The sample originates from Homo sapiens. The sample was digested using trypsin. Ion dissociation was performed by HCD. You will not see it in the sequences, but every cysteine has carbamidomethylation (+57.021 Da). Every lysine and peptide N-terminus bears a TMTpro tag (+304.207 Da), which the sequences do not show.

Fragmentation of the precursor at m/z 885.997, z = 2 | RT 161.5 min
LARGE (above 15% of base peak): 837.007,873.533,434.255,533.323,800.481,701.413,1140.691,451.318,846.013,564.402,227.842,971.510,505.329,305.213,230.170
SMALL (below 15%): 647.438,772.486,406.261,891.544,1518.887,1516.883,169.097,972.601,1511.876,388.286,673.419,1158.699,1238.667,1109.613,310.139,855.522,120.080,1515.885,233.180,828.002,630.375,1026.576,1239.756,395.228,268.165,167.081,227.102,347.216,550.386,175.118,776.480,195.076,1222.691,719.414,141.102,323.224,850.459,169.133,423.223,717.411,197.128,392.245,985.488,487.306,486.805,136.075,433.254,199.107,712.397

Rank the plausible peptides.
EVPAVPET[+79.9663]LK (prob. 99%)

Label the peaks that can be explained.
141.102 PA-CO internal | 169.097 PA internal | 169.133 VP-CO internal | 197.128 VP internal | 199.107 PE-CO internal | 227.102 PE internal | 268.165 VPA internal | 305.213 whole tag | 406.261 a(1) | 434.255 b(1) | 451.318 y(1) | 486.805 y(6)-H3PO4²⁺ | 487.306 y(6)-H3PO4²⁺ isotope | 505.329 a(2) | 533.323 b(2) | 564.402 y(2) | 630.375 b(3) | 647.438 y(3)-H3PO4 | 673.419 a(4) | 701.413 b(4) | 772.486 a(5) | 776.480 y(4)-H3PO4 | 800.481 b(5) | 837.007 prec-H3PO4²⁺ | 873.533 y(5)-H3PO4 | 971.510 y(5) | 972.601 y(6)-H3PO4 | 1026.576 b(7) | 1109.613 b(8)-H3PO4 | 1140.691 y(8)-H3PO4 | 1222.691 b(9)-H3PO4 | 1238.667 y(8) | 1239.756 y(9)-H3PO4

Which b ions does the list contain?
b1, b2, b3, b4, b5 and b7.

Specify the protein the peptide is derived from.
Large ribosomal subunit protein uL30 (RPL7, P18124), residues 10 to 19.

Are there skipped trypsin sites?
None present.

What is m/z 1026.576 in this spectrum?
The ion observed at m/z 1026.576 is b(7). It represents the first 7 residues (EVPAVPE), charge 1+.